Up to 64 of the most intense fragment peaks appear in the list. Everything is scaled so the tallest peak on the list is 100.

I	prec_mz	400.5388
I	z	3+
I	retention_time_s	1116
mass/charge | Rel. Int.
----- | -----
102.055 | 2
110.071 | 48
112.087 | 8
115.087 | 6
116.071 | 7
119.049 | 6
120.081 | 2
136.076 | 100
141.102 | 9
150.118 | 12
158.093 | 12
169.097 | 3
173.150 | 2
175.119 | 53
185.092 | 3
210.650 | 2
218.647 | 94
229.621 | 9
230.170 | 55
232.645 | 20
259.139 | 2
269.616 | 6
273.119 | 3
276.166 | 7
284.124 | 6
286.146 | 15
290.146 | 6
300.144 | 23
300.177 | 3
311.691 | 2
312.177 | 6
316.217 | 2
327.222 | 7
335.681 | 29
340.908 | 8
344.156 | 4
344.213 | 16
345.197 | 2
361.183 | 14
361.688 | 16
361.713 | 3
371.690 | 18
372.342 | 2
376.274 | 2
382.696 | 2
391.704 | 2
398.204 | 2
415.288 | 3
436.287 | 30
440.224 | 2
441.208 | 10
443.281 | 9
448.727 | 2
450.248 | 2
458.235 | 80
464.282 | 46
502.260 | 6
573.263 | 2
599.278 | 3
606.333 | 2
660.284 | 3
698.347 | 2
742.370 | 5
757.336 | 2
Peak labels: y1 +R = 175.119, y2 +D = 290.146, y3 +A = 361.183, y4 +P = 458.235, y4++ = 229.621, y5 +D = 573.263, b1 +[TMT6plex]-P = 327.222, b2 +H = 464.282, b2++ = 232.645, b4 +YD = 742.370, b4++ = 371.690, y1-NH3 = 158.093, y2-NH3 = 273.119, y3-NH3 = 344.156, y4-H2O = 440.224, y4-NH3 = 441.208, a2 = 436.287, PA-CO internal = 141.102, PA internal = 169.097, DPA internal = 284.124, imm. H = 110.071, imm. R-NH3 = 112.087, imm. Y = 136.076, tag ion = 230.170
Interpretation: [TMT6plex]-PHYDPADR
Estimated confidence: 99%
Modified residues: a TMT 6/10/11-plex tag on the N-terminus; Molecular formula: C50[13C]4H79N14[15N]O16; Error: +1.0 ppm; Matched intensity: 63%; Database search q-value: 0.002; Source protein: non-specific serine/threonine protein kinase (Map4k4, A0A0G2K7W4); Residues: 556-563; Protein's organism: Rattus norvegicus; Order not fixed by the main ion series: none

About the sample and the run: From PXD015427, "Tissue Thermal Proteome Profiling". The biological material was derived from Rattus norvegicus. Peptides were generated by digestion with trypsin. Mass spectrometer: Q Exactive. Fragmentation method: HCD.